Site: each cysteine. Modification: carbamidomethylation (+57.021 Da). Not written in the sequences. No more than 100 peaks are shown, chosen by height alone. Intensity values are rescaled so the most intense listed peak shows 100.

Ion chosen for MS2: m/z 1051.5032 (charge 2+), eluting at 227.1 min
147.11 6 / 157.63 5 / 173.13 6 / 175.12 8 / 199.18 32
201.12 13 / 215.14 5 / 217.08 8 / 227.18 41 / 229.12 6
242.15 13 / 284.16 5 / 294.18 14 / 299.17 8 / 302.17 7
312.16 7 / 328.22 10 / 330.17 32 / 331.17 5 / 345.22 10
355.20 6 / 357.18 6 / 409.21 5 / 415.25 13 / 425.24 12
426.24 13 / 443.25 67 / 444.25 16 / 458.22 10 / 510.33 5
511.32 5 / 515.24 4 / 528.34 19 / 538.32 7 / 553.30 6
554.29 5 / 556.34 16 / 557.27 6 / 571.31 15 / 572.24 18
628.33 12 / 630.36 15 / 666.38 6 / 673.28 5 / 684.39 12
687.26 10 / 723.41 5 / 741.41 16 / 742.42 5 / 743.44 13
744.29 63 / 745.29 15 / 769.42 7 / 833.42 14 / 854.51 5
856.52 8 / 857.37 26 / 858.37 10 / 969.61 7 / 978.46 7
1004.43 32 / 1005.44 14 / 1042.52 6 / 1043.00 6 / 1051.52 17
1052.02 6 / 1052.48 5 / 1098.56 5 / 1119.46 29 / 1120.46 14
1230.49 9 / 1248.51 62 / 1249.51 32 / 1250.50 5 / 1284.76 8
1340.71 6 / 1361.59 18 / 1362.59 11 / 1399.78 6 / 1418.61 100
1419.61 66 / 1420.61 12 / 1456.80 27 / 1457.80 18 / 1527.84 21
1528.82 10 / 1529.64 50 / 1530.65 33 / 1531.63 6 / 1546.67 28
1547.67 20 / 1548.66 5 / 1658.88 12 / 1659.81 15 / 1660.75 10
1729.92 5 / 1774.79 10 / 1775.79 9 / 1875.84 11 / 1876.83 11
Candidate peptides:
1. ILTDIQGIEDFLGDM(+31.99)DFK (prob. 75%)
2. ILTDIQGLEDFLGDM(+31.99)DFK (prob. 15%)
Neutral mass: 2100.992 Da
Labelled peaks for the first candidate: 147.11 is y1, 199.18 is a2, 201.12 is internal-DI-CO, 215.14 is internal-LT, 217.08 is internal-TD, 227.18 is b2, 229.12 is internal-DI, 242.15 is internal-IQ, 294.18 is y2, 299.17 is internal-IQG, 312.16 is internal-LTD-H2O, 328.22 is b3, 330.17 is internal-LTD, 331.17 is internal-LTD 13C, 357.18 is internal-DIQ, 409.21 is y3, 415.25 is a4, 425.24 is b4-H2O, 443.25 is b4, 444.25 is b4 13C, 458.22 is internal-TDIQ, 528.34 is a5, 538.32 is b5-H2O, 556.34 is b5, 572.24 is y4, 666.38 is b6-H2O, 684.39 is b6, 687.26 is y5, 741.41 is b7, 742.42 is b7 13C, 744.29 is y6, 745.29 is y6 13C, 857.37 is y7, 858.37 is y7 13C, 1004.43 is y8, 1005.44 is y8 13C, 1098.56 is b10, 1119.46 is y9, 1120.46 is y9 13C, 1230.49 is y10-H2O, 1248.51 is y10, 1249.51 is y10 13C, 1340.71 is b12-H2O, 1361.59 is y11, 1362.59 is y11 13C, 1418.61 is y12, 1419.61 is y12 13C, 1420.61 is y12 13C2, 1529.64 is y13-NH3, 1530.65 is y13-NH3 13C, 1546.67 is y13, 1547.67 is y13 13C, 1774.79 is y15, 1775.79 is y15 13C, 1875.84 is y16, 1876.83 is y16 13C

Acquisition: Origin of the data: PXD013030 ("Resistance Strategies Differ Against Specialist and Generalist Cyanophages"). Sample details: organism: Synechococcus; treatment: cyanophage infection. The digest was prepared with trypsin. MS instrument: Q Exactive | fragmentation: HCD.